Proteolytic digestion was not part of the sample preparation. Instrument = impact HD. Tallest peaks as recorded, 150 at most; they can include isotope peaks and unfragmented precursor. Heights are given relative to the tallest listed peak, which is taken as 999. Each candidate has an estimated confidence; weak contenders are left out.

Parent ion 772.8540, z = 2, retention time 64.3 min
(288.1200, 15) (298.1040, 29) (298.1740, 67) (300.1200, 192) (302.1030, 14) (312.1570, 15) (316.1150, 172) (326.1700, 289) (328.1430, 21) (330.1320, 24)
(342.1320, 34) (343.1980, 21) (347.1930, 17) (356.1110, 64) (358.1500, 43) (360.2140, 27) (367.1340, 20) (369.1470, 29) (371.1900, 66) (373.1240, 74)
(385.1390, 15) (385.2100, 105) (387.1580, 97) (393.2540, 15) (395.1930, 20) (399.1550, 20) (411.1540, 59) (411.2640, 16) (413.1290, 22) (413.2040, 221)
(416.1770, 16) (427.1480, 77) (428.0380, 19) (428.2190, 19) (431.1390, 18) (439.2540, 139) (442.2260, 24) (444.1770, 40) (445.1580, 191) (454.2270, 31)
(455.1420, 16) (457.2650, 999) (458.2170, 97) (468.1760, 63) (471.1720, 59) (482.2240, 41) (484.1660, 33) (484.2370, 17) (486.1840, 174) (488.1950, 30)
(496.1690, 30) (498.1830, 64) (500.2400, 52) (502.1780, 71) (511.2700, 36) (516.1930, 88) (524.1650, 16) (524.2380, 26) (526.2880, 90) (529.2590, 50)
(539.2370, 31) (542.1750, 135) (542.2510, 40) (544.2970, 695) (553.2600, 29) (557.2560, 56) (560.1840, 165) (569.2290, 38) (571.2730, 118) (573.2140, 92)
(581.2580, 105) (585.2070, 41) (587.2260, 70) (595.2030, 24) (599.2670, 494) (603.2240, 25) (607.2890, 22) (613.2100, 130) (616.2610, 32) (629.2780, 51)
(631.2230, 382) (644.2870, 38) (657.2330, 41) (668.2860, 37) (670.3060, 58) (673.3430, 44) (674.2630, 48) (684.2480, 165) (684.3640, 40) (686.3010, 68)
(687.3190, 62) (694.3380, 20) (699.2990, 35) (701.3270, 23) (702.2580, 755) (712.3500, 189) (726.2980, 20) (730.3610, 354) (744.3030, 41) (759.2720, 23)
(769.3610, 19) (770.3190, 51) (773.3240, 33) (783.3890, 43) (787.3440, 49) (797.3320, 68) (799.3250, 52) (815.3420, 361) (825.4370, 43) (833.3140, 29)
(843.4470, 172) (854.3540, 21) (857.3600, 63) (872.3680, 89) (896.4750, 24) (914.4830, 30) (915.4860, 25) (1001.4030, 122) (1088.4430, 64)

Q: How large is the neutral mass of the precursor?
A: 1543.693 Da, where the mass equals 2 times (m/z − 1.00728).

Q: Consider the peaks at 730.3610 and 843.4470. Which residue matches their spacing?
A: The interval measures 113.0860 and matches leucine or isoleucine (L/I), residue mass 113.0841.

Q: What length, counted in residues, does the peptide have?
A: Its length is 15 residues.

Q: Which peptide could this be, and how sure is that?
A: DAEEDAALGESPDLL (high)

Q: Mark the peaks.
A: 288.1200 a3, 298.1040 b3-H2O, 300.1200 int. SPD, 316.1150 b3, 326.1700 int. PDL, 330.1320 int. AEE, 360.2140 y3, 371.1900 int. DAAL, 413.2040 int. SPDL, 427.1480 b4-H2O, 439.2540 y4-H2O, 445.1580 b4, 457.2650 y4, 526.2880 y5-H2O, 542.1750 b5-H2O, 544.2970 y5, 560.1840 b5, 603.2240 a6, 613.2100 b6-H2O, 631.2230 b6, 673.3430 y6, 674.2630 a7, 684.2480 b7-H2O, 702.2580 b7, 712.3500 y7-H2O, 730.3610 y7, 787.3440 a8, 797.3320 b8-H2O, 815.3420 b8, 825.4370 y8-H2O, 843.4470 y8, 854.3540 b9-H2O, 872.3680 b9, 896.4750 y9-H2O, 914.4830 y9, 915.4860 y9 isotope, 1001.4030 b10, 1088.4430 b11

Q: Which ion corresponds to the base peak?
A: m/z 457.2650 is identified as y4, representing the last 4 residues (PDLL), charge 1+.

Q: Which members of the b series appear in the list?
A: b3, b4, b5, b6, b7, b8, b9, b10 and b11.

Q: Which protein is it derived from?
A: Proenkephalin-A (Cadr_000027414, A0A5N4CBV3), residues 143 to 157.